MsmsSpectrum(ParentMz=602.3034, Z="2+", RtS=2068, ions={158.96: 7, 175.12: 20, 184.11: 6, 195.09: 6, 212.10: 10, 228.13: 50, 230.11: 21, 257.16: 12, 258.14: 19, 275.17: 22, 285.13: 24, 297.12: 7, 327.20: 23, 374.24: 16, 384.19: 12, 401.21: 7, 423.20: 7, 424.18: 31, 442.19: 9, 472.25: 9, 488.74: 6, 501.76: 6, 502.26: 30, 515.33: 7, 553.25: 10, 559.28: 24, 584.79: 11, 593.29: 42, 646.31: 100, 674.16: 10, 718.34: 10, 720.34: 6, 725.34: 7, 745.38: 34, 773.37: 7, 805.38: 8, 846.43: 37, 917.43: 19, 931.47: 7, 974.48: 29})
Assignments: 175.12 [y1] | 401.21 [y3] | 472.25 [y4] | 559.28 [y5] | 646.31 [y6] | 745.38 [y7] | 846.43 [y8] | 974.48 [y9] | 230.11 [b2] | 384.19 [y3-NH3] | 212.10 [b2-H2O] | 442.19 [b4-NH3] | 593.29 [p-H2O++]
ID: QTQTVSSAPER [confident, 99%]
Modified residues: none
Molecular formula: C48H82N16O20
Calculated mass: 1202.5891 Da
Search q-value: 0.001
Protein match: A-kinase anchoring protein 9 (Akap9, A0A0G2K548)
Precursor neutral mass: 1202.592 Da

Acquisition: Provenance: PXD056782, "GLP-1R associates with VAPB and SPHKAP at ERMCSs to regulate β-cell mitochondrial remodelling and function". The origin of the sample is Rattus norvegicus. Protease for the digest: trypsin. The instrument was Q Exactive, and the fragmentation method was HCD.